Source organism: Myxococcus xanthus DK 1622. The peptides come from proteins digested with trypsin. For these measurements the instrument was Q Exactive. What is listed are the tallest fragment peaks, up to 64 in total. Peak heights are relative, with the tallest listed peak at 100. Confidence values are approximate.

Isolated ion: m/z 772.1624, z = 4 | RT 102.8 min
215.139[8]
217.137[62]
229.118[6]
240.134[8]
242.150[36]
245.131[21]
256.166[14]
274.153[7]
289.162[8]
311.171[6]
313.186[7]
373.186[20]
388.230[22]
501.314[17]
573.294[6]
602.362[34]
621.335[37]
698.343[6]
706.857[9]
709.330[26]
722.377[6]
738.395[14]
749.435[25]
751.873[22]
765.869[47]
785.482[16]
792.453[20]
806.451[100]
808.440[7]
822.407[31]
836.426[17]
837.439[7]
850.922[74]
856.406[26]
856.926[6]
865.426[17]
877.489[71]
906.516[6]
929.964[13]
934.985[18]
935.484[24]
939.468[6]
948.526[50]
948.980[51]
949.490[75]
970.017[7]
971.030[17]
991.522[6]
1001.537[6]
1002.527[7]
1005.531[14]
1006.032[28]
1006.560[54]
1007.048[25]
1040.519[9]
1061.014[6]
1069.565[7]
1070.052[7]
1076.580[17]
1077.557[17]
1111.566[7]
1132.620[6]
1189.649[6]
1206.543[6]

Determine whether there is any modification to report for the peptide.
No, none to report.

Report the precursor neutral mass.
3084.620 Da, the result of (m/z minus 1.00728) times 4.

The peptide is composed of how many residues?
The peptide has 29 residues.

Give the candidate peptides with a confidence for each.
{"AVVFQHEEHEGPGLLGPVLQAAGFTLVNR": "confident"}

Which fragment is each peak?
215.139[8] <internal TL>
217.137[62] <?>
229.118[6] <?>
240.134[8] <?>
242.150[36] <internal LQ>
245.131[21] <?>
256.166[14] <?>
274.153[7] <?>
289.162[8] <y2>
311.171[6] <?>
313.186[7] <internal LQA>
373.186[20] <?>
388.230[22] <y3>
501.314[17] <y4>
573.294[6] <?>
602.362[34] <y5>
621.335[37] <?>
698.343[6] <?>
706.857[9] <?>
709.330[26] <b13(2+)>
722.377[6] <?>
738.395[14] <?>
749.435[25] <y6>
751.873[22] <?>
765.869[47] <b14(2+)>
785.482[16] <?>
792.453[20] <?>
806.451[100] <y7>
808.440[7] <?>
822.407[31] <b15(2+)>
836.426[17] <?>
837.439[7] <?>
850.922[74] <b16(2+)>
856.406[26] <?>
856.926[6] <?>
865.426[17] <?>
877.489[71] <y8>
906.516[6] <?>
929.964[13] <?>
934.985[18] <?>
935.484[24] <?>
939.468[6] <?>
948.526[50] <y9>
948.980[51] <b18(2+)>
949.490[75] <b18(2+) 13C>
970.017[7] <?>
971.030[17] <?>
991.522[6] <?>
1001.537[6] <?>
1002.527[7] <?>
1005.531[14] <b19(2+)>
1006.032[28] <b19(2+) 13C>
1006.560[54] <?>
1007.048[25] <?>
1040.519[9] <?>
1061.014[6] <?>
1069.565[7] <b20(2+)>
1070.052[7] <?>
1076.580[17] <y10>
1077.557[17] <?>
1111.566[7] <?>
1132.620[6] <?>
1189.649[6] <?>
1206.543[6] <b10>